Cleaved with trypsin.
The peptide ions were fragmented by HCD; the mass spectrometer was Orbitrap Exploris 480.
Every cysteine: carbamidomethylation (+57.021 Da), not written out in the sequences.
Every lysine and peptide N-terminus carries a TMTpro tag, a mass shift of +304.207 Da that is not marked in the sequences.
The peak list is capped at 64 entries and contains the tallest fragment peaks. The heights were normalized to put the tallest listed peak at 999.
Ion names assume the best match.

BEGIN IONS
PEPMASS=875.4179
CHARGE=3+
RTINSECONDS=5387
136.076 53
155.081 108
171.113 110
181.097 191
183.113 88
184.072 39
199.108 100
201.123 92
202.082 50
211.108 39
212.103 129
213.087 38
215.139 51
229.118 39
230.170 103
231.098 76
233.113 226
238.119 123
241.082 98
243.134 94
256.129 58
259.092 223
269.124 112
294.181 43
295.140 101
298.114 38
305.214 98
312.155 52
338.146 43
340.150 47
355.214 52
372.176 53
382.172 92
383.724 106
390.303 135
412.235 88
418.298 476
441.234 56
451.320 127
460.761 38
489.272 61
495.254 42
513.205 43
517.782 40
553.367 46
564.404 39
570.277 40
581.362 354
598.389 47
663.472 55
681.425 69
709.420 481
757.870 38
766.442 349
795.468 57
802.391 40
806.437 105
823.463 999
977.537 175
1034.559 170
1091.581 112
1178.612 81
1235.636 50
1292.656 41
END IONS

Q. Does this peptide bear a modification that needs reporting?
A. No reportable modification.

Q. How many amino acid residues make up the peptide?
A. 27 residues.

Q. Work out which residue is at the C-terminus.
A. Aspartate (D).

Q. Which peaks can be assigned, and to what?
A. 136.076 -> imm(Y), 155.081 -> GP internal, 171.113 -> PT-CO internal, 181.097 -> PT-H2O internal, 184.072 -> GGS-H2O internal, 199.108 -> PT internal, 201.123 -> EV-CO internal, 202.082 -> GGS internal, 211.108 -> EV-H2O internal, 212.103 -> GGP internal, 215.139 -> TI internal, 229.118 -> EV internal, 231.098 -> EE-CO internal, 233.113 -> y2, 238.119 -> GPT-H2O internal, 241.082 -> EE-H2O internal, 243.134 -> IE internal, 256.129 -> GPT internal, 259.092 -> EE internal, 269.124 -> GGPG internal, 305.214 -> tag ion, 372.176 -> IEE internal, 390.303 -> a1, 418.298 -> b1, 441.234 -> PTIE internal, 553.367 -> a2, 570.277 -> PTIEE internal, 581.362 -> b2, 681.425 -> a3, 709.420 -> b3, 766.442 -> b4, 795.468 -> a5, 806.437 -> b5-NH3, 823.463 -> b5, 977.537 -> b7, 1034.559 -> b8, 1091.581 -> b9, 1178.612 -> b10, 1235.636 -> b11, 1292.656 -> b12

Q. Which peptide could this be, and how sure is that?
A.
1. LYQGGPGGGSGGGGSGASGGPTIEEVD: high

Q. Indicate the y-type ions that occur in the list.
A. y2.

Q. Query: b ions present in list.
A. b1, b2, b3, b4, b5, b7, b8, b9, b10, b11 and b12.